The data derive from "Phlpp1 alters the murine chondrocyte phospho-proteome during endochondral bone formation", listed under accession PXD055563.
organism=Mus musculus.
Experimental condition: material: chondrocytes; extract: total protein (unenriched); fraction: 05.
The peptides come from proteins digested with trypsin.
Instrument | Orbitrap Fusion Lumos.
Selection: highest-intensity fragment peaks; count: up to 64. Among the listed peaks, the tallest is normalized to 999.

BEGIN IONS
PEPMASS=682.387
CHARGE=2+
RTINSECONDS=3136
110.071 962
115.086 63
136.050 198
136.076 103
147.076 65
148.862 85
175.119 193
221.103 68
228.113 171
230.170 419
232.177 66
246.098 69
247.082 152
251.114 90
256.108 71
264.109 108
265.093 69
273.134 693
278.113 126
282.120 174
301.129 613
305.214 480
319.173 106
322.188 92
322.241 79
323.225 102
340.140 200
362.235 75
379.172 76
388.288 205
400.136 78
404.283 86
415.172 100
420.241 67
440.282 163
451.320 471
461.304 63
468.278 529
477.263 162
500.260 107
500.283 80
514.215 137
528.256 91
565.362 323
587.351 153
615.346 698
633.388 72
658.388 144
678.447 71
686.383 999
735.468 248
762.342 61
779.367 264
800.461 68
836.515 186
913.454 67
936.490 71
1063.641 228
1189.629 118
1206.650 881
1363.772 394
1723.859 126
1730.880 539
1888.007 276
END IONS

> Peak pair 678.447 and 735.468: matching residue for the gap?
Spacing 57.021 -> glycine (G), residue mass 57.021.

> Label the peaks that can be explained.
451.32 y1+; 565.36 y2+; 678.45 y3+; 735.47 y4+; 836.52 y5+; 1063.64 y8+; 301.13 b2+; 415.17 b4+; 528.26 b5+; 913.45 b9+; 340.14 b3-H2O+; 273.13 a2+; 500.26 a5+; 1363.77 p+; 278.11 int YGG; 110.07 imm H; 136.08 imm Y; 305.21 whole tag

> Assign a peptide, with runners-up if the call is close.
#1 HYGGLTGLNK[TMTpro] (firm)

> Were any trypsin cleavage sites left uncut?
No site was missed.